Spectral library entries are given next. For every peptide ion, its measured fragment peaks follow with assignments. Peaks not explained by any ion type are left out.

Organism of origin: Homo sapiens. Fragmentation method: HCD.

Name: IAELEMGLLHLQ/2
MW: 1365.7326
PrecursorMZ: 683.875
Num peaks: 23
102.055 20 E immonium
110.072 33 H immonium
130.050 9 y1-NH3
147.077 14 y1
157.134 53 a2
185.129 100 b2
242.150 15 y2-H2O
243.133 27 y2-NH3
260.160 13 y2
284.197 38 int(GLL)
314.171 69 b3
364.233 8 int(LLH)
397.219 52 y3
421.254 9 int(GLLH)
443.213 14 int(AELE)
510.301 15 y4
680.411 43 y6
794.416 14 y7-NH3
811.448 38 y7
922.474 13 y8-H2O
940.490 35 y8
1053.579 18 y9
1253.644 14 y11
Chance of being right: 0.99